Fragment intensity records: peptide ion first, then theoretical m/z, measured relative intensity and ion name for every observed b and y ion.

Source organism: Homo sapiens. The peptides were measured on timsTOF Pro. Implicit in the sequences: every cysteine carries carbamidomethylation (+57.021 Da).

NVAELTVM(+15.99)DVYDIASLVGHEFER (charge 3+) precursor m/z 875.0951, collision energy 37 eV
214.119	44	b2
414.198	100	b4
580.273	41	y4
727.398	29	b7
948.943	54	y16(2+)
998.478	9	y17(2+)
1105.544	52	y19(2+)

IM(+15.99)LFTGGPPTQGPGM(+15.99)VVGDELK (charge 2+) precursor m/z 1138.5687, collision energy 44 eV
521.279	88	b4
561.288	76	y5
736.370	52	b7
833.423	57	b8
1031.523	100	b10

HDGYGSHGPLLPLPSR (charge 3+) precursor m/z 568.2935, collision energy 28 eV
359.204	17	y3
377.649	84	b7(2+)
406.160	70	b8(2+)
446.784	51	y8(2+)
454.686	49	b9(2+)
472.288	51	y4
475.295	51	y9(2+)
511.228	41	b10(2+)
530.199	33	b5
543.825	34	y10(2+)
567.770	41	b11(2+)
569.341	100	y5
615.851	37	y12(2+)
617.231	32	b6
682.425	46	y6
721.365	74	b14(2+)
725.894	40	y14(2+)
754.290	30	b7
783.407	44	y15(2+)
795.509	46	y7
811.312	30	b8
892.561	74	y8
949.583	34	y9
1021.449	60	b10
1086.642	14	y10
1134.533	20	b11

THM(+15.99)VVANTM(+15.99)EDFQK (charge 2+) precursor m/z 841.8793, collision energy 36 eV
386.149	79	b3
422.240	54	y3
485.218	100	b4
537.267	66	y4
584.286	63	b5
666.309	78	y5
769.366	79	b7
870.414	44	b8
914.392	30	y7
1099.472	33	y9
1261.519	40	b11
1444.645	17	y12

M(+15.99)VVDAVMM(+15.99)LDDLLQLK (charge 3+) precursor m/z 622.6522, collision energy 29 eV
247.111	46	b2
260.197	100	y2
346.180	90	b3
388.255	7	y3
461.206	47	b4
501.340	91	y4
532.244	66	b5
552.802	62	y9(2+)
614.424	66	y5
618.322	79	y10(2+)
631.312	65	b6
729.451	51	y6
762.352	50	b7
844.477	74	y7
909.388	35	b8
957.562	53	y8

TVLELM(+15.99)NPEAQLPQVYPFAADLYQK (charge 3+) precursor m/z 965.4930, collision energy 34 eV
314.207	55	b3
526.774	76	y9(2+)
556.334	36	b5
608.306	100	y10(2+)
657.840	43	y11(2+)
703.370	9	b6
737.383	43	y6
770.396	100	y13(2+)
817.412	10	b7
826.938	17	y14(2+)
1039.533	43	y18(2+)
1052.541	40	y9
1096.555	25	y19(2+)
1114.545	46	b10
1170.073	27	y20(2+)
1215.604	22	y10
1242.604	5	b11
1355.688	12	b12
1539.784	32	y13